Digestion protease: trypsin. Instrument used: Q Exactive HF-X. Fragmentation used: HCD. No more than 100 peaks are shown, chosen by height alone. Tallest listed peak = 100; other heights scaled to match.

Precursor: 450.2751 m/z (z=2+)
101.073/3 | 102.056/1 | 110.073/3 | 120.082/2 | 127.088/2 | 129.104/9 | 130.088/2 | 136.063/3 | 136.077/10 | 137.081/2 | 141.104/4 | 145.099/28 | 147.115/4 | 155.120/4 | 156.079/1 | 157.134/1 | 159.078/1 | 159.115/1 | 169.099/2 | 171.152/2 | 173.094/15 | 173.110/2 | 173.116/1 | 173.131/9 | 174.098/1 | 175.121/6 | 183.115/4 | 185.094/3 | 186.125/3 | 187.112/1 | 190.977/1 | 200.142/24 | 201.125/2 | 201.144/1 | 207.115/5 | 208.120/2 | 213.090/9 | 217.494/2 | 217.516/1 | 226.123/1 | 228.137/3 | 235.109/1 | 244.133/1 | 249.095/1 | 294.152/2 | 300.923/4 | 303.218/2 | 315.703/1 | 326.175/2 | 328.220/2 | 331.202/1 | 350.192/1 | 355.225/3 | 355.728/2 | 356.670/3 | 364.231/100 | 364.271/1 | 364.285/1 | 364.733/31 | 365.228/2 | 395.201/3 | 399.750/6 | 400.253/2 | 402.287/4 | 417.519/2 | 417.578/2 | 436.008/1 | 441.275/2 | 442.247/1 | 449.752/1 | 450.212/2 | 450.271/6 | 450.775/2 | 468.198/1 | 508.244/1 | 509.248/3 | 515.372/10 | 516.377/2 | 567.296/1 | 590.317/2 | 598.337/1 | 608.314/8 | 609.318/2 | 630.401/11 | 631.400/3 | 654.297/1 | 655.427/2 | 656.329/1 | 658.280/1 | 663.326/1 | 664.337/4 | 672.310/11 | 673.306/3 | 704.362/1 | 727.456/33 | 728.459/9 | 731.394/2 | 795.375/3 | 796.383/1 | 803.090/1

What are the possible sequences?
TAPDLVKR, very high

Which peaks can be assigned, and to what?
y1 175.121, y2 303.218, y3 402.287, y4 515.372, y5 630.401, y5^2+ 315.703, y6 727.456, y6^2+ 364.231, y7^2+ 399.750, b2 173.094, y6-H2O^2+ 355.225, a2 145.099, precursor^2+ 450.271, AP-CO internal 141.104, AP internal 169.099, PD-CO internal 185.094, PD internal 213.090, PDL internal 326.175, y6-H2O^2+ isotope 355.728, y6^2+ isotope 364.733, y7^2+ isotope 400.253, precursor^2+ isotope 450.775, y4 isotope 516.377, y5 isotope 631.400, y6 isotope 728.459

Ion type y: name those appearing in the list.
y1, y2, y3, y4, y5, y6 and y7.

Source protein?
Transcription termination/antitermination protein NusA (nusA, A0AB35FXI8, Leuconostoc gelidum), residues 202 to 209 (shared; other genes: 1).

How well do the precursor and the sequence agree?
+13.4 ppm, based on a calculated m/z of 450.2691.